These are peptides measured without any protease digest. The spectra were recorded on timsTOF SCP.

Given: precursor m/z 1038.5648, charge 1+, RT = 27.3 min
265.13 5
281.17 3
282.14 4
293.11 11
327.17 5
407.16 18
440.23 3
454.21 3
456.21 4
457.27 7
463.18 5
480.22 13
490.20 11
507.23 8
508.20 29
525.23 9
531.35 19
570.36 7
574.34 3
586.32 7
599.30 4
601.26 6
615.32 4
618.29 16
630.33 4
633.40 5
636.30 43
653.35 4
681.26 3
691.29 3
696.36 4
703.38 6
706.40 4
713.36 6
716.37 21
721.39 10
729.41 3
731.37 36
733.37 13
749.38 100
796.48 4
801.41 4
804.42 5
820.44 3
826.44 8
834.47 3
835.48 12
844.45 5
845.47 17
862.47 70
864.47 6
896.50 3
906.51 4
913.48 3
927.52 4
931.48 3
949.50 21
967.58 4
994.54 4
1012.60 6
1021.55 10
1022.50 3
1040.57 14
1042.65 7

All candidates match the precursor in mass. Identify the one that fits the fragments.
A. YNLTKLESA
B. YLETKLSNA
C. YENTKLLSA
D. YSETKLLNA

C, that is, YENTKLLSA. The b and y ions that match come to 2 for A, 3 for B, 8 for C and 2 for D.

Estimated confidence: 0.99
Assignments: 531.35 [y5] | 293.11 [b2] | 407.16 [b3] | 508.20 [b4] | 636.30 [b5] | 749.38 [b6] | 862.47 [b7] | 949.50 [b8] | 729.41 [y7-NH3] | 490.20 [b4-H2O] | 618.29 [b5-H2O] | 731.37 [b6-H2O] | 844.45 [b7-H2O] | 931.48 [b8-H2O] | 721.39 [a6] | 834.47 [a7] | 457.27 [internal-NTKL]